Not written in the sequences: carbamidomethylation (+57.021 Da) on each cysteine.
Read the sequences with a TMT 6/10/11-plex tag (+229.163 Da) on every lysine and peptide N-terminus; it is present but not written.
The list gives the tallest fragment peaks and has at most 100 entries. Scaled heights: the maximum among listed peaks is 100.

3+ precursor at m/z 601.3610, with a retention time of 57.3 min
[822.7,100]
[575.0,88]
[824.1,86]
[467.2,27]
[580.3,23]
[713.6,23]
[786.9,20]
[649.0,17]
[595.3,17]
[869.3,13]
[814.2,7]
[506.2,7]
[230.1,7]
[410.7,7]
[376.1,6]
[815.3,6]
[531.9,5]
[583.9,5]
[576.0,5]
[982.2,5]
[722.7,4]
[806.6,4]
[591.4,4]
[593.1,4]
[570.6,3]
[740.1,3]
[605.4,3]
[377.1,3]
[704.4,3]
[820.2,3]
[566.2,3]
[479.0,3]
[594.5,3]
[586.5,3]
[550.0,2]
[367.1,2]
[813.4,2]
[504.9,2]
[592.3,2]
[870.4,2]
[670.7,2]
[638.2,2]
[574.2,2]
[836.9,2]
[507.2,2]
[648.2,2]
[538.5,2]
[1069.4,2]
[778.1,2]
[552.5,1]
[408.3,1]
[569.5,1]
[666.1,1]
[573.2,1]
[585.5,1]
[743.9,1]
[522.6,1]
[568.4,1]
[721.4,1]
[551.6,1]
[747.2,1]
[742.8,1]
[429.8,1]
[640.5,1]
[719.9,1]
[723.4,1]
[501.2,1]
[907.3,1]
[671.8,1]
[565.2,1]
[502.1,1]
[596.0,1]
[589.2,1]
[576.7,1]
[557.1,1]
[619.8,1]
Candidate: FESFEISKK (99%)
Calculated mass: 1801.0594 Da | Error: +1.0 ppm | Matched intensity: 24% | Backbone bonds with an ion: 7 of 8 | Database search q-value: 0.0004 | Precursor neutral mass: 1801.061 Da | Order not fixed by the main ion series: F1-E2
Annotated peaks:
367.1: y(2)++
376.1: y(1)
410.7: y(3)++
467.2: y(4)++
506.2: b(2)
507.2: b(2) 13C
531.9: y(5)++
593.1: b(3)
595.3: precursor-H2O+++
605.4: y(6)++
649.0: y(7)++
704.4: y(8)-H2O++
713.6: y(8)++ or b(8)++
869.3: b(5)
870.4: b(5) 13C

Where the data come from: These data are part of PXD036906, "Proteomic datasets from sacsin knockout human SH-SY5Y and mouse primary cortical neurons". Derived from Mus musculus. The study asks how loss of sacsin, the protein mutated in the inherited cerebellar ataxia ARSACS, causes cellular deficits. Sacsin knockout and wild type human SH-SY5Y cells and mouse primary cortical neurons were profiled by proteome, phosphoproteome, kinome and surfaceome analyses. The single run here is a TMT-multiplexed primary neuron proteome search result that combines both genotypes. The protein sample was treated with trypsin for digestion. Fragmentation mode: CID. Fragment tolerance: 0.5 m/z.